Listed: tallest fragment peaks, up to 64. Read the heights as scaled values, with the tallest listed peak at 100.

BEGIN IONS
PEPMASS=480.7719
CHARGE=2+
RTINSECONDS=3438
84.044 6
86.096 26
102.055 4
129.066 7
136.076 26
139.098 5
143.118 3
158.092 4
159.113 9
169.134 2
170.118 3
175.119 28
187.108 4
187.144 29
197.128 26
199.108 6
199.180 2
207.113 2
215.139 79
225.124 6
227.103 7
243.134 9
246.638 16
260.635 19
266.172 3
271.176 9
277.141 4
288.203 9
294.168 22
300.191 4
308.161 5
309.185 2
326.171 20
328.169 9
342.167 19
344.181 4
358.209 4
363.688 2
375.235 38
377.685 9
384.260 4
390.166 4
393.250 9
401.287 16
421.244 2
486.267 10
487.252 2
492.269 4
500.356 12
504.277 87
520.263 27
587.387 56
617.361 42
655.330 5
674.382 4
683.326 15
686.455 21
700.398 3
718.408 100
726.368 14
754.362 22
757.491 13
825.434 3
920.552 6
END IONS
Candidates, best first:
- EITLESLR (99%)
Monoisotopic mass: 959.5288 Da
Cleavages seen: 6 of 7
Source protein: ABC transporter B member 25 (KIW84_021583, A0A9D4Y885)
Location: 548-555
Species: Pisum sativum
Neutral mass: 959.529 Da
Fragment annotation: immonium E-H2O (84.044), immonium L/I (86.096), a1 (102.055), y1-NH3 (158.092), y1 (175.119), a2 (215.139), b2-H2O (225.124), b2 (243.134), y2-NH3 (271.176), y2 (288.203), y5++ (309.185), b3-H2O (326.171), b3 (344.181), y3-NH3 (358.209), y3 (375.235), y4-H2O (486.267), y4-NH3 (487.252), y4 (504.277), y5 (617.361), b6-H2O (655.330), y6-H2O (700.398), y6 (718.408)
Probably mixed in: RHPEYAVSVLLR [z=3] - b2 (294.168), y3 (401.287), y4 (500.356), b4 (520.263), y5 (587.387), b5 (683.326), y6 (686.455), b6 (754.362), y7 (757.491), y8 (920.552)

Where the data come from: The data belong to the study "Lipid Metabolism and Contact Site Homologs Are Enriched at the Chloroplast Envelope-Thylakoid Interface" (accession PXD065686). Biological source: Lathyrus oleraceus. The sample: material: chloroplast membrane fraction; extract: sucrose gradient membrane fraction, in-gel tryptic digest. enzyme=trypsin. The mass spectrometer was Orbitrap Eclipse.